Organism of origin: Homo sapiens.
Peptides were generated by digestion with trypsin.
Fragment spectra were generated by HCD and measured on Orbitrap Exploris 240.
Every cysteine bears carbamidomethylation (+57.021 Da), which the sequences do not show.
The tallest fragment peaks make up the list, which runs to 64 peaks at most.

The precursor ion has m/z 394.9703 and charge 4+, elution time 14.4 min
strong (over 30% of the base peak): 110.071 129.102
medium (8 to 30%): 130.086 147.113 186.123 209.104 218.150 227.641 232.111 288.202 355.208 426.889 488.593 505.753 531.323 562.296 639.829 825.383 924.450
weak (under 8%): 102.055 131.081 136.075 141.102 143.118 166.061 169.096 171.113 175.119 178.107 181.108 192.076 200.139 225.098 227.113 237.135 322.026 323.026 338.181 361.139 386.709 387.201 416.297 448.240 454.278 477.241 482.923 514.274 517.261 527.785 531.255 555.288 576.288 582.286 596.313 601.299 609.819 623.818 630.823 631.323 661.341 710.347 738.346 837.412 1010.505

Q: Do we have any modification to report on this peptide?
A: Modifications to report: none.

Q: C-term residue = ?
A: Lysine (K)

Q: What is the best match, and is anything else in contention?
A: LGKSHIRTDDVHAK
Probability: 0.99

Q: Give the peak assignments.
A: 129.10 [y1-H2O+], 110.07 [imm(H)], 639.83 [y11++], 147.11 [y1+], 218.15 [y2+], 209.10 [internal-HA], 130.09 [y1-NH3+], 186.12 [internal-GK], 488.59 [y13+++], 355.21 [y3+], 227.64 [y4++], 924.45 [y8-NH3+], 562.30 [b10++], 426.89 [y11+++], 596.31 [y10++], 527.79 [y9++], 454.28 [y4+], 237.14 [internal-VH], 338.18 [y3-NH3+], 200.14 [y2-H2O+], 225.10 [internal-SH], 178.11 [y3++], 181.11 [internal-HA-CO], 631.32 [y11-NH3++], 141.10 [b3-H2O++], 630.82 [y11-H2O++], 171.11 [b2+], 143.12 [a2+]